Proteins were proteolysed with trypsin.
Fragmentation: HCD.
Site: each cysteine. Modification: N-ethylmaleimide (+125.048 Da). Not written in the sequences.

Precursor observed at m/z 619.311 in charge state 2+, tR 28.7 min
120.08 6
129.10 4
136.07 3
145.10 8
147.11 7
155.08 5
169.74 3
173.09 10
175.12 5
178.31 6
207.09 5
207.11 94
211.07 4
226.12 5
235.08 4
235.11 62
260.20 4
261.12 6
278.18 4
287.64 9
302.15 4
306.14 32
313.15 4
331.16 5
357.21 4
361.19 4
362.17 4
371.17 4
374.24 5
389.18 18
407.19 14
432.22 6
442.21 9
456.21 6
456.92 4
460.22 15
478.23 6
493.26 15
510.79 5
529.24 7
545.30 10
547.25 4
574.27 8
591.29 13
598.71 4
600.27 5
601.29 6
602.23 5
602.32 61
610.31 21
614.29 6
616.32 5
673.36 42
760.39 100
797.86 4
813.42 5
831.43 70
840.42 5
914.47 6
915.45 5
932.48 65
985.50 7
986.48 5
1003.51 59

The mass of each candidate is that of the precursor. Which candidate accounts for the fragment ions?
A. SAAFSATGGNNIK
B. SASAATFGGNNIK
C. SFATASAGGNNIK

Best fit: C
b and y ions with a match: 5 for A, 5 for B and 14 for C.

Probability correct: 0.99
Assignments: 120.08 = immonium F, 129.10 = y1-18, 145.10 = AT-28 internal, 147.11 = y1, 155.08 = AT-18 internal, 173.09 = AT internal, 207.11 = a2, 235.11 = b2, 260.20 = y2, 306.14 = b3, 331.16 = ATAS internal, 357.21 = y3-17, 374.24 = y3, 389.18 = b4-18, 407.19 = b4, 460.22 = b5-18, 478.23 = b5, 493.26 = y11-18^2, 545.30 = y5, 547.25 = b6-18, 602.32 = y6, 610.31 = parent-18^2, 673.36 = y7, 760.39 = y8, 813.42 = y9-18, 831.43 = y9, 914.47 = y10-18, 915.45 = y10-17, 932.48 = y10, 985.50 = y11-18, 986.48 = y11-17, 1003.51 = y11